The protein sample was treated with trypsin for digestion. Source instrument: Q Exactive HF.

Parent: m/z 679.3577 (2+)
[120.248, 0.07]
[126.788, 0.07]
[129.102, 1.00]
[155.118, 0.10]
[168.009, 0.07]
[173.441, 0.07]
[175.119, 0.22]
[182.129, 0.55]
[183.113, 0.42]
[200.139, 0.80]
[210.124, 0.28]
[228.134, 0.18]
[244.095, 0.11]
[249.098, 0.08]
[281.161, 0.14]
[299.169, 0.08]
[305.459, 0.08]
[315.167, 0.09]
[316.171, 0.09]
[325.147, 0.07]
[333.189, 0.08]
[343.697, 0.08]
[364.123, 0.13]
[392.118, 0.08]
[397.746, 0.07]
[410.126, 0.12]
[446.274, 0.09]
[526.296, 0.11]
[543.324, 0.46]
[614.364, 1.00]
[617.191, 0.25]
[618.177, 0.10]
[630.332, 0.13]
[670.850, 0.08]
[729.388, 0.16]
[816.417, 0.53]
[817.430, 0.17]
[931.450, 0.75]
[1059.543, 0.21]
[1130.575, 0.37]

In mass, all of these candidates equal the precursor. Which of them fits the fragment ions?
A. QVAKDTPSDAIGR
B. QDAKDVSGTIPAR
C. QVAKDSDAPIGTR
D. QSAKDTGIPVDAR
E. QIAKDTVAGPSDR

Candidate C, QVAKDSDAPIGTR. For the b and y ions, the match counts are 7 for A, 3 for B, 13 for C, 1 for D and 1 for E.

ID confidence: firm, 99%
Fragment annotation: y(1) 175.119 | a(2) 200.139 | b(2)-H2O 210.124 | b(2) 228.134 | b(3)-H2O 281.161 | b(3) 299.169 | b(6)++ 315.167 | y(3) 333.189 | y(4) 446.274 | y(5)-NH3 526.296 | y(5) 543.324 | y(6) 614.364 | parent-NH3++ 670.850 | y(7) 729.388 | y(8) 816.417 | y(9) 931.450 | y(10) 1059.543 | y(11) 1130.575